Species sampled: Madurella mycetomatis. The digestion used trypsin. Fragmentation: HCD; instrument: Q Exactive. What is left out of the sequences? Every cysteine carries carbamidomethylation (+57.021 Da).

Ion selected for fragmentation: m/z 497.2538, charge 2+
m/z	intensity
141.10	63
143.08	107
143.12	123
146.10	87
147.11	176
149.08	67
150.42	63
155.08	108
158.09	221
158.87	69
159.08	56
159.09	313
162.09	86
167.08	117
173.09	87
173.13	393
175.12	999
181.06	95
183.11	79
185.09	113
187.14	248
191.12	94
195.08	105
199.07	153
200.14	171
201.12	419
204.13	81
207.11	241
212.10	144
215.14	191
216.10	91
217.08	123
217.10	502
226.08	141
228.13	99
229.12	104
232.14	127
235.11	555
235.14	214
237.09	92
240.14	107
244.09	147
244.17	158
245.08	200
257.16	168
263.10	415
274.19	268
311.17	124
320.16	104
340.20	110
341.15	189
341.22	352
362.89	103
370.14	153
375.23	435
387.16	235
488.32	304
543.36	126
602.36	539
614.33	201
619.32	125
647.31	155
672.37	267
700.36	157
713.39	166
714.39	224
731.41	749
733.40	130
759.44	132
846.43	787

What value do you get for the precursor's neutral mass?
From (m/z − 1.00728) × 2 we get 992.493 Da.

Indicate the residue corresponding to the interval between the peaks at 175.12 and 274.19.
The gap comes to 99.07. The residue that fits is valine (V), residue mass 99.07.

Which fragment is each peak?
- y1, 175.12
- y2, 274.19
- y3, 375.23
- y4, 488.32
- y5, 602.36
- y6, 731.41
- y7, 846.43
- b2, 263.10
- y1-NH3, 158.09
- y2-NH3, 257.16
- y6-H2O, 713.39
- a2, 235.11

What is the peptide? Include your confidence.
FDENLTVR
Match probability: 0.99

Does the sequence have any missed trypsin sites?
None present.

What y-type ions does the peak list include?
y1, y2, y3, y4, y5, y6 and y7.

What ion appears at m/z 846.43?
m/z 846.43 is identified as y7, representing the last 7 residues (DENLTVR), charge 1+.

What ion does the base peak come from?
Peak at m/z 175.12, assigned y1: the last residue (R), charge 1+.